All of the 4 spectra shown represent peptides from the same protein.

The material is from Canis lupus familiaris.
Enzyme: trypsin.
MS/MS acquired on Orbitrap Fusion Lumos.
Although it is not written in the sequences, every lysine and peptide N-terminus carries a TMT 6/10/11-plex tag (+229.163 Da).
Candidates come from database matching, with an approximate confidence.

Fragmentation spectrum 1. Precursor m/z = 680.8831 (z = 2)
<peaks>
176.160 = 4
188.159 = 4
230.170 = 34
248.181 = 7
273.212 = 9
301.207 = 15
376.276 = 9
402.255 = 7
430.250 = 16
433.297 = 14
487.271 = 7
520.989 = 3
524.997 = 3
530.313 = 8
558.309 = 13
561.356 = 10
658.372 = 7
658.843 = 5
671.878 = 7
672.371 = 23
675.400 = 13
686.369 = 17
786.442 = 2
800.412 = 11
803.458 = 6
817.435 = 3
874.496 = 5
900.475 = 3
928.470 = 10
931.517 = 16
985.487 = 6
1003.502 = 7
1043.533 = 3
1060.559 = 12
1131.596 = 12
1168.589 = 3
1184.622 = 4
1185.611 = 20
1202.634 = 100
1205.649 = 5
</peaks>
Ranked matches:
  AEGAQNQGK (very strong)
Interpreted peaks:
376.276 y1
433.297 y2
561.356 y3
675.400 y4
803.458 y5
874.496 y6
931.517 y7
1060.559 y8
301.207 b1
430.250 b2
487.271 b3
558.309 b4
686.369 b5
800.412 b6
928.470 b7
985.487 b8
658.372 y4-NH3
1043.533 y8-NH3
273.212 a1
402.255 a2
530.313 a4
900.475 a7
671.878 precursor-H2O 2+
672.371 precursor-NH3 2+
230.170 intact tag

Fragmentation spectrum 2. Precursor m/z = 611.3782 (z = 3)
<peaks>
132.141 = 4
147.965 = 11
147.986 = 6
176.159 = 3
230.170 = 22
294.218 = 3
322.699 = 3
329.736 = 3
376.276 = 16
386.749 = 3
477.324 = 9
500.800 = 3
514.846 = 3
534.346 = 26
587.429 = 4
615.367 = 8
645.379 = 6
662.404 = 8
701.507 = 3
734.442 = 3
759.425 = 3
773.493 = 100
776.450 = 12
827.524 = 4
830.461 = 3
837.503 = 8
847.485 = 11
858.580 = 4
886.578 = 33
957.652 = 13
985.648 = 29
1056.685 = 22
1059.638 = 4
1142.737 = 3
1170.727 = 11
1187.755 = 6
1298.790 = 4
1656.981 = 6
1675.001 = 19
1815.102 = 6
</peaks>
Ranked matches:
  KADLVANQGTK (very strong)
Interpreted peaks:
376.276 y1
477.324 y2
534.346 y3
662.404 y4
776.450 y5
847.485 y6
1059.638 y8
587.429 b1
294.218 b1 2+
329.736 b2 2+
773.493 b3
886.578 b4
985.648 b5
1056.685 b6
1170.727 b7
1298.790 b8
645.379 y4-NH3
322.699 y4-H2O 2+
759.425 y5-NH3
830.461 y6-NH3
858.580 a4
957.652 a5
1142.737 a7
230.170 intact tag

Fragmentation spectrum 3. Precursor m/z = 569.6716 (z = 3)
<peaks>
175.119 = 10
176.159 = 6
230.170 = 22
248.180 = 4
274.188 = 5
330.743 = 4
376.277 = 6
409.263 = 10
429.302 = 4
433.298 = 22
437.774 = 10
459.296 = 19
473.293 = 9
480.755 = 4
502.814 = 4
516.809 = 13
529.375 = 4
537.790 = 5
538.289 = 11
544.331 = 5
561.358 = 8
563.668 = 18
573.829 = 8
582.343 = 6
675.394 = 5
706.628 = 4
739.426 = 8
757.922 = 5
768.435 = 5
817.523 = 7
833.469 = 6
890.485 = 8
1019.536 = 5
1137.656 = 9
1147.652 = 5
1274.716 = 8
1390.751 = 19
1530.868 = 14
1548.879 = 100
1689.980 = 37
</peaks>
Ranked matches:
  KTEGASNQGK (very strong)
Interpreted peaks:
376.277 y1
433.298 y2
561.358 y3
675.394 y4
833.469 y6
890.485 y7
1019.536 y8
817.523 b3
409.263 b3 2+
437.774 b4 2+
473.293 b5 2+
516.809 b6 2+
573.829 b7 2+
1274.716 b8
544.331 y3-NH3
563.668 precursor-H2O 3+
230.170 intact tag

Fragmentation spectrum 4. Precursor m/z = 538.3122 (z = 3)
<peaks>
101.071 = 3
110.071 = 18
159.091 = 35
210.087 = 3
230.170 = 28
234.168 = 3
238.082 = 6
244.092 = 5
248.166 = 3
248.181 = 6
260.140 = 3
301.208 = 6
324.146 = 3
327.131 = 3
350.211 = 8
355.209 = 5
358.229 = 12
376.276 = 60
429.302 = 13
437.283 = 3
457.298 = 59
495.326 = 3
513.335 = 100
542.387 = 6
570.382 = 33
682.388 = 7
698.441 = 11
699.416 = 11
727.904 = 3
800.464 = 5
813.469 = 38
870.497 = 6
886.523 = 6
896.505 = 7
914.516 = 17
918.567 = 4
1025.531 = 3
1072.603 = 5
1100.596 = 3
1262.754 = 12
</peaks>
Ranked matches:
  AGVIQDTWHK (very strong)
Interpreted peaks:
376.276 y1
513.335 y2
699.416 y3
350.211 y3 2+
800.464 y4
301.208 b1
358.229 b2
457.298 b3
570.382 b4
698.441 b5
813.469 b6
914.516 b7
1100.596 b8
495.326 y2-H2O
682.388 y3-NH3
1025.531 y6-H2O
896.505 b7-H2O
429.302 a3
542.387 a4
886.523 a7
1072.603 a8
244.092 internal-QD
324.146 internal-WH
101.071 imm Q
110.071 imm H
159.091 imm W
230.170 intact tag

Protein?
Ribosome-binding protein 1 (RRBP1, Q28298).